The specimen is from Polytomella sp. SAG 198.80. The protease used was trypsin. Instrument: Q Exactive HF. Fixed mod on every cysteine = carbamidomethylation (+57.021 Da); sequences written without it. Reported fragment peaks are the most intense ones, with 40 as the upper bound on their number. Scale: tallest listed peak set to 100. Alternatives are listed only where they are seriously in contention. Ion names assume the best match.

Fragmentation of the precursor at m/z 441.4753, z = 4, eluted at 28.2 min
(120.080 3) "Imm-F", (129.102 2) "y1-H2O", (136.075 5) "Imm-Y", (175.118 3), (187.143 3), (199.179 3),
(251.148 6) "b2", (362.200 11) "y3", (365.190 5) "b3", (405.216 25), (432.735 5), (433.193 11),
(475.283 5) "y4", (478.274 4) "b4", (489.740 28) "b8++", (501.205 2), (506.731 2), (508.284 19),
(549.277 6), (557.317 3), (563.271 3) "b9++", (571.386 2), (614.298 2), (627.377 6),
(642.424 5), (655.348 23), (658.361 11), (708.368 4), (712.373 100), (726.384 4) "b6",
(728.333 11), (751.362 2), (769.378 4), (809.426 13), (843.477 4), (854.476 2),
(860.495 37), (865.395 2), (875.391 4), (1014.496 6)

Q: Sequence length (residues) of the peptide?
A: Length: 14 residues.

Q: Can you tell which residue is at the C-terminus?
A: Lysine, symbol K.

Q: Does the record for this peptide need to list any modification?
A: Negative.

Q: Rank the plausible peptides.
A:
1) IHNLFTHDFYLSQK | 99%

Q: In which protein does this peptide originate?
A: FAD-binding domain-containing protein (PPAR00522_LOCUS5801, A0A7S0UUD0, Polytomella parva), residues 403 to 416.

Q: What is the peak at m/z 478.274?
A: The ion b4 gives the peak at m/z 478.274; it corresponds to the first 4 residues (IHNL), charge 1+.

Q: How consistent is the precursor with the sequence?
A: Using the theoretical m/z of 441.4782, one obtains an error of -6.7 ppm.

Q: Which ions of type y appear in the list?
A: y3 and y4.